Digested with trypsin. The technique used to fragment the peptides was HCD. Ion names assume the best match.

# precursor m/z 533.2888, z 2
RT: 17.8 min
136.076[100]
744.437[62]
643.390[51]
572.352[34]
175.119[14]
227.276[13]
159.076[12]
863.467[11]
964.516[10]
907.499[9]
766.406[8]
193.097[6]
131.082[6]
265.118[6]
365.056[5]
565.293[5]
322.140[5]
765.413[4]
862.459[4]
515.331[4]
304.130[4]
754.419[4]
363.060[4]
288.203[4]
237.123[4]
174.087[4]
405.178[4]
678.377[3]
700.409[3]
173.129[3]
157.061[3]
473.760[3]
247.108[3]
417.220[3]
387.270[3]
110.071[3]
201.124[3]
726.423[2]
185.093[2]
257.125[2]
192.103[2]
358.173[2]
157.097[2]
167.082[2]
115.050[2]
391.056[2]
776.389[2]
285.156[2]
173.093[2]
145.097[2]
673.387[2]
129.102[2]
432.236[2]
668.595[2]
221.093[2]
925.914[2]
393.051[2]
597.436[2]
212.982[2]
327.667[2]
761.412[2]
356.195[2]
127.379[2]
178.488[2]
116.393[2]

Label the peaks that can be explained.
m/z 175.119: y1
m/z 288.203: y2
m/z 387.270: y3
m/z 515.331: y4
m/z 572.352: y5
m/z 643.390: y6
m/z 744.437: y7
m/z 907.499: y8
m/z 964.516: y9
m/z 159.076: b2
m/z 322.140: b3
m/z 726.423: y7-H2O
m/z 473.760: y9-H2O++
m/z 304.130: b3-H2O
m/z 405.178: b4-H2O
m/z 131.082: a2
m/z 145.097: internal-TA-CO
m/z 173.093: internal-TA
m/z 193.097: internal-GY-CO
m/z 221.093: internal-GY
m/z 237.123: internal-YT-CO
m/z 247.108: internal-YT-H2O
m/z 257.125: internal-AGQ
m/z 265.118: internal-YT
m/z 285.156: internal-GQV
m/z 356.195: internal-AGQV
m/z 358.173: internal-TAGQ
m/z 136.076: Imm-Y

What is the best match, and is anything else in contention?
TGYTAGQVLR
Probability correct: 99%

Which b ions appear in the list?
b2 and b3.

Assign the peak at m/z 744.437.
What appears at m/z 744.437 is y7, namely the last 7 residues (TAGQVLR), charge 1+.

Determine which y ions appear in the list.
y1, y2, y3, y4, y5, y6, y7, y8 and y9.